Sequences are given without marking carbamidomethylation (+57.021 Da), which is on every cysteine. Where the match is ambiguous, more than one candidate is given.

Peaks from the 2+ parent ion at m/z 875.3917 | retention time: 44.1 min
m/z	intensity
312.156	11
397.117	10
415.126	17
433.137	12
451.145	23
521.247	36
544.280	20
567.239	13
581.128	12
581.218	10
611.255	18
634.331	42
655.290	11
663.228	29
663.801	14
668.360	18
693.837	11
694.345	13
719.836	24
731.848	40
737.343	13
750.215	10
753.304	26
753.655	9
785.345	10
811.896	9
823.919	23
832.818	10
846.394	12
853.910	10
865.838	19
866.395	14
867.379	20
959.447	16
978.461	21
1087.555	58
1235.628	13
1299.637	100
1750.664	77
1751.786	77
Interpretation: EM[Oxidation]SSPDPQEVLQAM[Oxidation]R
Probability correct: 0.90
Also possible: none in contention
PTMs: oxidation on M2 and oxidation on M14 | Molecular formula: C70H116N20O28S2 | Bond coverage: 6 of 14 | Neutral mass: 1748.769 Da | Residues the ladder does not order: E1-M2, P5-D6, P7-V10, Q12-R15
Fragment ions: 433.14 = b(4)-H2O, 451.15 = b(4), 521.25 = y(4), 544.28 = y(9)(2+), 567.24 = internal PDPQE, 634.33 = y(5), 663.23 = b(6), 693.84 = y(12)(2+), 694.35 = y(12)(2+)+i, 737.34 = y(13)(2+), 866.40 = precursor-H2O(2+), 1087.56 = y(9), 1235.63 = y(11)-CH4SO, 1299.64 = y(11)

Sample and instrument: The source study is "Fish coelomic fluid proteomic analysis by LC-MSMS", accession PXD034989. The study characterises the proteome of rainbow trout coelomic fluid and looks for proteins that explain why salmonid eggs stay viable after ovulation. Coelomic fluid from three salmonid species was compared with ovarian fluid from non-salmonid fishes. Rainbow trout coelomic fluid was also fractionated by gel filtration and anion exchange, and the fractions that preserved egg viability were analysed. The digestion used trypsin. What were the spectra measured on? timsTOF Pro.